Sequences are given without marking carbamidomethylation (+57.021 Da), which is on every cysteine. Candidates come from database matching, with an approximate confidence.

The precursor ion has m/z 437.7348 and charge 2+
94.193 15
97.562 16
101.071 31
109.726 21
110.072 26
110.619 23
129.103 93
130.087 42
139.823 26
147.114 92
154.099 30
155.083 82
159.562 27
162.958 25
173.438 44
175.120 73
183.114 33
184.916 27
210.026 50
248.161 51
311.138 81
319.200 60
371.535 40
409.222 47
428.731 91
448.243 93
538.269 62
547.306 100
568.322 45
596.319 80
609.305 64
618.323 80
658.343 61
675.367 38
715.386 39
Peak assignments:
147.11,y1 +K
248.16,y2 +T
319.20,y3 +A
448.24,y4 +E
547.31,y5 +V
675.37,y6 +Q
129.10,y1-H2O
130.09,y1-NH3
658.34,y6-NH3
311.14,b3-NH3
409.22,b4-H2O
538.27,b5-H2O
609.31,b6-H2O
101.07,a1
428.73,parent-H2O^2
Best candidate: QAQVEATK, 0.99
Formula: C36H63N11O14
Monoisotopic mass: 873.4556 Da
Error: -0.6 ppm
Share of listed intensity explained: 56%
Backbone bonds with an ion: 6 of 7
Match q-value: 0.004
From protein: Presequence protease, mitochondrial (PITRM1, Q5JRX3)
Location: 514-521
Taxon: Homo sapiens
Precursor neutral mass: 873.455 Da

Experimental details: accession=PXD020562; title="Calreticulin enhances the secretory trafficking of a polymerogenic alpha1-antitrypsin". The sample was taken from Homo sapiens. Recorded for this sample: strain: Huh7.5; material: hepatoma cells; treatment: transfected with eYFP-ATZ; extract: GFP-Trap pull-down of eYFP-ATZ. Protein cleavage by trypsin. For these spectra the fragmentation method was HCD.